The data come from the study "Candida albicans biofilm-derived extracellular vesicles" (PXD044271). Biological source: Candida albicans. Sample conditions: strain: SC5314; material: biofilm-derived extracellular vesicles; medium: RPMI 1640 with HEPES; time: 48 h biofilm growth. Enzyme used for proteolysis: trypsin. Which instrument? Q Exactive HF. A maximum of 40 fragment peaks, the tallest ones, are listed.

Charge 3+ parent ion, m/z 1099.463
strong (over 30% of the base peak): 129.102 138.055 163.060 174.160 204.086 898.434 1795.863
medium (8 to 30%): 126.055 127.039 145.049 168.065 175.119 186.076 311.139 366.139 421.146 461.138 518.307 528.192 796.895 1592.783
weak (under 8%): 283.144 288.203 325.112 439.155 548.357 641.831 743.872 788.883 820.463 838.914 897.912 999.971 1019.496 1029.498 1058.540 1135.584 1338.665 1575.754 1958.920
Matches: {"FYFSNN[+1702.5813]GSQFLIR as its M+1 isotope": 0.90}
Mods: an N-glycan of composition HexNAc2Hex8 on N6; Elemental formula: C139H211N21O70; Calculated monoisotopic mass: 3294.3597 Da; Share of listed intensity explained: 50%; Bonds covered: 6 of 12; From protein: pH-responsive protein 1 (PHR1, P43076); Location: 36-48; Protein's organism: Candida albicans
Marked peaks: {"HexNAc oxonium": 204.086, "Y1+": 1795.863, "HexNAc fragment oxonium": 138.055, "Y1++": 898.434, "HexHexNAc oxonium": 366.139, "HexNAc-2H2O oxonium": 168.065, "Y0+": 1592.783, "Y0++": 796.895, "HexNAc-H2O oxonium": 186.076, "y1+": 175.119, "Hex2HexNAc oxonium": 528.192, "b2+": 311.139, "y2+": 288.203, "y7+": 820.463, "a2+": 283.144, "y4+": 548.357, "Y2++": 999.971, "y11++": 641.831, "y10+": 1135.584}